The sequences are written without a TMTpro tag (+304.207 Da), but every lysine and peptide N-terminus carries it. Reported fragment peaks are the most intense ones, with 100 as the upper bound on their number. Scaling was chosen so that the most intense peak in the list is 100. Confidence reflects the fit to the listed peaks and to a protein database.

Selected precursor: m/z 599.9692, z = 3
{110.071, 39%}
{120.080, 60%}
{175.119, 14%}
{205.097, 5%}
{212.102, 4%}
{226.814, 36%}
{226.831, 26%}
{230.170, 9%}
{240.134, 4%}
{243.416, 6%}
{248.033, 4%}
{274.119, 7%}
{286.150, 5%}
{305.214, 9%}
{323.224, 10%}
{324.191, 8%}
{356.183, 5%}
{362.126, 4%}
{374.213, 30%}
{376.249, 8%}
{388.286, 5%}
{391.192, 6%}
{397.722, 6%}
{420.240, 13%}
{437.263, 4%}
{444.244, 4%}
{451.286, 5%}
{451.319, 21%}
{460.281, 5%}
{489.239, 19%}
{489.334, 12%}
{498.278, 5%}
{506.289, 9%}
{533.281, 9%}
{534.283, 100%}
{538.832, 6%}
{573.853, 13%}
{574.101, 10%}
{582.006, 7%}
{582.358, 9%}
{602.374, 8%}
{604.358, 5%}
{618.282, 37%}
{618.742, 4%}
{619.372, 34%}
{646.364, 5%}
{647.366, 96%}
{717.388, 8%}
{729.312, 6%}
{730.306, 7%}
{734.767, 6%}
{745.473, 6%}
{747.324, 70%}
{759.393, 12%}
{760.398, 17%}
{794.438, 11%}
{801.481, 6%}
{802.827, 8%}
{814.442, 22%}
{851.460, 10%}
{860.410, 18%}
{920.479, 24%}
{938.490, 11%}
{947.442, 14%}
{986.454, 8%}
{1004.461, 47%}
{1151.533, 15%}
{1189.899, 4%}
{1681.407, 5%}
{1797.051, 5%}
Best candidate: DNIFGSIEEDAQR
P(correct): 99%
Modified residues: only the fixed ones
Molecular formula: C70[13C]7H121N19[15N]2O28
Calculated mass: 1796.8865 Da
Error: -0.4 ppm
Share of listed intensity explained: 62%
Measured neutral mass: 1796.886 Da
Matched peaks:
534.283 → b2
647.366 → b3
747.324 → y6
120.080 → imm(F)
1004.461 → y9
618.282 → y5
619.372 → a3
374.213 → y3
920.479 → b6-H2O
489.239 → y4
860.410 → y7
1151.533 → y10
175.119 → y1
947.442 → y8
420.240 → b1
794.438 → b4
938.490 → b6
851.460 → b5
305.214 → cleaved tag
506.289 → a2
986.454 → y9-H2O
730.306 → y6-NH3
729.312 → y6-H2O
286.150 → y2-NH3
205.097 → int. FG

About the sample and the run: The proteins had been digested by trypsin. The mass spectrometer was Orbitrap Fusion Lumos.